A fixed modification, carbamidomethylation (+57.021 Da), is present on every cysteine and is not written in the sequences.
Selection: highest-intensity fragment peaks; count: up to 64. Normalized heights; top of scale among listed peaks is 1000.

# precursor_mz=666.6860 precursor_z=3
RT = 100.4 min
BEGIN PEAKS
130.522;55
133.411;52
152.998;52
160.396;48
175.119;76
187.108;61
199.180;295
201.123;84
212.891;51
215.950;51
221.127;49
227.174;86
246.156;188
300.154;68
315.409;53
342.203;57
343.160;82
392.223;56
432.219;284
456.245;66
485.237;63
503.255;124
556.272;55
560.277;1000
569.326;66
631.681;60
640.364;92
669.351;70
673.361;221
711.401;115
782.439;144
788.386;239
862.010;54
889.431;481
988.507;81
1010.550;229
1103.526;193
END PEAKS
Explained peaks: {"175.119": "y1 +R", "246.156": "y2 +A", "432.219": "y4 +GE", "503.255": "y5 +A", "560.277": "y6 +G", "673.361": "y7 +L", "788.386": "y8 +D", "889.431": "y9 +T", "988.507": "y10 +V", "1103.526": "y11 +D", "227.174": "b2 +IL", "342.203": "b3 +N[Deamidated]", "456.245": "b5 +GG", "569.326": "b6 +L", "640.364": "b7 +A", "711.401": "b8 +A", "782.439": "b9 +A", "1010.550": "b11 +LD", "199.180": "a2", "201.123": "VT internal", "300.154": "ALD internal", "343.160": "LN[Deamidated]GG internal"}
Candidate: ILN[Deamidated]GGLAAALDVTDLGAGEAR (0.98)
Mods: deamidation on N3 | Formula: C85H144N24O31 | Backbone bonds with an ion: 17 of 20 | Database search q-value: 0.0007 | Order not fixed by the main ion series: G18-E19

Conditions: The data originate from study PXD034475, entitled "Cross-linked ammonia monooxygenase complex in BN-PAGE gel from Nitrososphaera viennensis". The origin of the sample is Nitrososphaera viennensis EN76. Sample details: strain: EN76; material: membrane protein complex (ammonia monooxygenase band); treatment: DSSO cross-linking; medium: freshwater medium with ammonium chloride and pyruvate, continuous culture; extract: DDM membrane extract, BN-PAGE band 7. The sample was digested using trypsin. Instrument used: Q Exactive HF. Fragmentation used: HCD.